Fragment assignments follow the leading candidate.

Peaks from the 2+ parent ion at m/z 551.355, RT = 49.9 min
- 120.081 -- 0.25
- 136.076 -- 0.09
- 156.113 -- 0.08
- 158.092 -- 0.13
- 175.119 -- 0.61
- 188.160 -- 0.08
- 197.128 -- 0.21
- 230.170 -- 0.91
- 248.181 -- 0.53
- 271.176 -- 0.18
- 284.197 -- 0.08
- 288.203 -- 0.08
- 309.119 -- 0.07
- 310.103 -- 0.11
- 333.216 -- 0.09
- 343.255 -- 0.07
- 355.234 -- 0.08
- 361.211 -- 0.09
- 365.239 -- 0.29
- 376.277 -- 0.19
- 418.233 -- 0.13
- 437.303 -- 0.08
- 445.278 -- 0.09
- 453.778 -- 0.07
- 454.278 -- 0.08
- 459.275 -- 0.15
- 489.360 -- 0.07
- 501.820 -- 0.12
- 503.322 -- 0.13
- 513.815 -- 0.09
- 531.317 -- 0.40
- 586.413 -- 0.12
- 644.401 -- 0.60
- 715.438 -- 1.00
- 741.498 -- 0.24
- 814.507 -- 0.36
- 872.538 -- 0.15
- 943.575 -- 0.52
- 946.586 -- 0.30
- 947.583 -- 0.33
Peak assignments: 175.119 -> y1, 288.203 -> y2, 741.498 -> y7, 361.211 -> b1, 418.233 -> b2, 531.317 -> b3, 644.401 -> b4, 715.438 -> b5, 814.507 -> b6, 158.092 -> y1-NH3, 271.176 -> y2-NH3, 333.216 -> a1, 503.322 -> a3, 284.197 -> internal GLL, 355.234 -> internal GLLA, 230.170 -> intact tag
Proposed sequence: (+229.16)-MGLLAVLR, very strong
Theoretical neutral mass: 1100.6943 Da
Matched intensity: 55%
Cleavages seen: 7 of 7
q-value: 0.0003
From protein: Phosphoacetylglucosamine mutase (Pgm3, A6I1U8)
Protein positions: 42-49
Taxon: Rattus norvegicus
Residues the ladder does not order: none

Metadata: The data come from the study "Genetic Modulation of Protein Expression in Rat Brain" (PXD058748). organism=Rattus norvegicus. Recorded for this sample: material: whole brain. The digest was prepared with trypsin. Mass spectrometer Orbitrap Fusion, fragmentation HCD.